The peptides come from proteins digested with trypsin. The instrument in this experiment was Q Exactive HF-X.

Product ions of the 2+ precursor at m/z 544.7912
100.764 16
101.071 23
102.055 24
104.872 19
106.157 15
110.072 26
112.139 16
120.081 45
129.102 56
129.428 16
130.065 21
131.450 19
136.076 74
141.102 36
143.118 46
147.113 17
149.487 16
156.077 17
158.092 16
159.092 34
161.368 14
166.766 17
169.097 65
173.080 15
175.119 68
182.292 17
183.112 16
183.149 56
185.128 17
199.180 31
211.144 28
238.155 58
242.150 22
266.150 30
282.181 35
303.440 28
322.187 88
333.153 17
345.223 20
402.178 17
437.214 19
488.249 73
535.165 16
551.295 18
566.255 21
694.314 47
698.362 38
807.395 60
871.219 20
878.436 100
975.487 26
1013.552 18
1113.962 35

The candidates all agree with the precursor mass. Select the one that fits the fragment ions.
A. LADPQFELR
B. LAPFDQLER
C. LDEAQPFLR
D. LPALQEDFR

Candidate D. In terms of matched b and y ions, the counts are 4 for A, 6 for B, 3 for C and 11 for D.

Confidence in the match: firm
Peak annotations: 101.07 (immonium Q) | 102.06 (immonium E) | 120.08 (immonium F) | 141.10 (internal PA-CO) | 158.09 (y1-NH3) | 169.10 (internal PA) | 175.12 (y1) | 183.15 (a2) | 185.13 (internal AL) | 211.14 (b2) | 242.15 (internal LQ) | 282.18 (b3) | 322.19 (y2) | 437.21 (y3) | 488.25 (y8++) | 566.26 (y4) | 694.31 (y5) | 807.40 (y6) | 878.44 (y7) | 975.49 (y8)